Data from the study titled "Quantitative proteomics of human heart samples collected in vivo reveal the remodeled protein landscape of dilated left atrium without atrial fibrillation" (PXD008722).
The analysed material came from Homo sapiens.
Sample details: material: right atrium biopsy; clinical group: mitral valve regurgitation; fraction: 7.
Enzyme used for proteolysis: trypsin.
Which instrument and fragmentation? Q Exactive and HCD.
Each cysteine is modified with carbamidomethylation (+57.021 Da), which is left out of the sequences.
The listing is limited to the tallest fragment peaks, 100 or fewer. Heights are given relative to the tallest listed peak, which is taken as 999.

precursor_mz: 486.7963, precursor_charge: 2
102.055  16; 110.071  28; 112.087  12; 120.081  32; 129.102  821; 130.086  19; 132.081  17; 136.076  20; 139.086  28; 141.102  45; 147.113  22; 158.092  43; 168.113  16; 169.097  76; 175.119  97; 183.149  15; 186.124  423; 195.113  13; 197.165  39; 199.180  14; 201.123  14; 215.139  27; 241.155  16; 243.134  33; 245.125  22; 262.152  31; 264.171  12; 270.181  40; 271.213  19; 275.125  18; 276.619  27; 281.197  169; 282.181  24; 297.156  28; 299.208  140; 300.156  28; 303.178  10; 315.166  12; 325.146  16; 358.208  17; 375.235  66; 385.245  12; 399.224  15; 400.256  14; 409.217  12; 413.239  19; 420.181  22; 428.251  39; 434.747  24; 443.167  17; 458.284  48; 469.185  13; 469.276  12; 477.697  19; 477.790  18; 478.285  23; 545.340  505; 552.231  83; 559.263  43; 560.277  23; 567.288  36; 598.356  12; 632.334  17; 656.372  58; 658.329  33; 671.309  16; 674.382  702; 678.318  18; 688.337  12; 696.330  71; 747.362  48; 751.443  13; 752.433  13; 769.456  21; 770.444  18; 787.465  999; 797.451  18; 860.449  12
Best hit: GKLEGLLSR, probability 99%
Modifications: none
Share of listed intensity explained: 67%
Bond coverage: 7 of 8
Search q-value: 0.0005
From protein: 5-oxoprolinase (OPLAH, O14841)
Position in protein: 174-182
Order taken from the database: G5-L6
Peak assignments:
m/z 175.119: y1 +R
m/z 262.152: y2 +S
m/z 375.235: y3 +L
m/z 545.340: y5 +GL
m/z 674.382: y6 +E
m/z 787.465: y7 +L
m/z 458.284: y8 2+ +K
m/z 186.124: b2 +GK
m/z 299.208: b3 +L
m/z 428.251: b4 +E
m/z 598.356: b6 +GL
m/z 158.092: y1-NH3
m/z 245.125: y2-NH3
m/z 358.208: y3-NH3
m/z 264.171: y5-H2O 2+
m/z 656.372: y6-H2O
m/z 769.456: y7-H2O
m/z 770.444: y7-NH3
m/z 168.113: b2-H2O
m/z 169.097: b2-NH3
m/z 281.197: b3-H2O
m/z 282.181: b3-NH3
m/z 271.213: a3
m/z 400.256: a4
m/z 477.790: parent-H2O 2+
m/z 478.285: parent-NH3 2+
m/z 201.123: int(LS)
m/z 215.139: int(LE-CO)
m/z 243.134: int(LE)
m/z 300.156: int(LEG)
m/z 413.239: int(LEGL)
m/z 102.055: immonium E
m/z 112.087: immonium R-NH3
Probably co-isolated: HHYNPLESASFR (3+, m/z 486.57): b2 275.125, y3 409.217, b4 552.231, y5 567.288, y6 696.330